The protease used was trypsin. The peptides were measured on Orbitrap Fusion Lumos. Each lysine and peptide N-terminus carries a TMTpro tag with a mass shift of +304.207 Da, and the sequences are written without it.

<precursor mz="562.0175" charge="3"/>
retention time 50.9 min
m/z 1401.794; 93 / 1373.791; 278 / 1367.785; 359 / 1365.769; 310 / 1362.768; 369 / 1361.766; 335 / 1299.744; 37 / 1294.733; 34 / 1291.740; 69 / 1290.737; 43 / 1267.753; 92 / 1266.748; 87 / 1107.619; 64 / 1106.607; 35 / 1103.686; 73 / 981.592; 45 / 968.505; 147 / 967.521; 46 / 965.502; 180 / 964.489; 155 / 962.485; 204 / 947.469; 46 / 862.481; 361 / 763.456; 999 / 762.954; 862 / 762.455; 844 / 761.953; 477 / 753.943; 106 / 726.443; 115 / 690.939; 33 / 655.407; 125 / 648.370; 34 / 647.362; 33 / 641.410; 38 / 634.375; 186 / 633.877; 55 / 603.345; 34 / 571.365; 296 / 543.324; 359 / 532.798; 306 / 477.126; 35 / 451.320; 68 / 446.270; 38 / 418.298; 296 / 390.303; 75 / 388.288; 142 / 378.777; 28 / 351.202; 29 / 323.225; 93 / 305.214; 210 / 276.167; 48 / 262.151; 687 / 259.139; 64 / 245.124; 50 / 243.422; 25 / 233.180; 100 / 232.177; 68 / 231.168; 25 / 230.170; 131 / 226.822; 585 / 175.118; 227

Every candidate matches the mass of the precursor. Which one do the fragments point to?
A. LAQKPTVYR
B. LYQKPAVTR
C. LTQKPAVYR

Best fit: B
Number of matched b and y ions: 4 for A, 10 for B and 4 for C.

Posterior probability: 99%
Peak assignments: 543.324 y5; 571.365 b4++; 418.298 b1; 175.118 y1; 305.214 cleaved tag; 655.407 b6++; 1267.753 y8 isotope; 1266.748 y8; 390.303 a1; 1103.686 y7; 259.139 y2-NH3; 633.877 y8++; 276.167 y2; 446.270 y4